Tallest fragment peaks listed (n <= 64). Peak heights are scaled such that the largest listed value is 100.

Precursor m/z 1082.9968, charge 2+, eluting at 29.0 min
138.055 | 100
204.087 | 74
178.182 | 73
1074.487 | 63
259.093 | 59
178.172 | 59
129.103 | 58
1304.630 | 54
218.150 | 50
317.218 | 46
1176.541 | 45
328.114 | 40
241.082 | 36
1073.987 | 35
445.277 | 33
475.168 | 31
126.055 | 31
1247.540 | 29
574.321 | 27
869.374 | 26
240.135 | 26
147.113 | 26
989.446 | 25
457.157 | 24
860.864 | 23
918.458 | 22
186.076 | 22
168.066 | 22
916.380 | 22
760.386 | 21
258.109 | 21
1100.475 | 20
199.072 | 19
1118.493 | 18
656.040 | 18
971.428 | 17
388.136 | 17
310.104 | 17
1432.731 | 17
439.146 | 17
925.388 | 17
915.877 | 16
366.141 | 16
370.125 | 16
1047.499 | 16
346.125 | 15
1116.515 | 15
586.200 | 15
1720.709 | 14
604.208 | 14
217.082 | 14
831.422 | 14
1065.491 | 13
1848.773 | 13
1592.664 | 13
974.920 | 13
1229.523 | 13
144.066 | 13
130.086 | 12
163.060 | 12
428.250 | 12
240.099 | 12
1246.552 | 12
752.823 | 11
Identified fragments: 1074.487: p-NH3++ | 259.093: int EE | 129.103: y(1)-H2O | 1304.630: y(12) | 218.150: y(2) | 317.218: y(3) | 1176.541: y(11) | 328.114: b(3)-H2O | 241.082: int EE-H2O | 1073.987: p-H2O++ | 445.277: y(4) | 475.168: b(4) | 1247.540: b(10) | 574.321: y(5) | 147.113: y(1) | 989.446: b(8) | 457.157: b(4)-H2O | 860.864: b(15)++ | 918.458: y(9) | 916.380: b(16)-NH3++ | 760.386: y(7) | 258.109: int EQ | 1100.475: b(9)-H2O | 199.072: b(2)-H2O | 1118.493: b(9) | 971.428: b(8)-H2O | 388.136: int EEE | 1432.731: y(13) | 915.877: b(16)-H2O++ | 370.125: int EEE-H2O | 1047.499: y(10) | 346.125: b(3) | 586.200: b(5)-H2O | 1720.709: b(15) | 604.208: b(5) | 217.082: b(2) | 831.422: y(8) | 1848.773: b(16) | 1229.523: b(10)-H2O | 130.086: y(1)-NH3 | 428.250: y(4)-NH3 | 240.099: int EQ-H2O
Putative IDs:
1. ESEEEEKKEESAGEEQVAK, very strong, 99%
Chemical formula: C87H141N23O41
Bonds covered: 16 of 18
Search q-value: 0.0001
Protein's organism: Mus musculus
Observed mass: 2163.979 Da

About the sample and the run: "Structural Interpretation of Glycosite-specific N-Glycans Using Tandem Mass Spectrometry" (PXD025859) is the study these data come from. Conditions of this sample: organism: Mus musculus; material: brain; treatment: hexosaminidase. The proteins were cleaved with trypsin. Fragmentation: HCD; instrument: Orbitrap Fusion Lumos.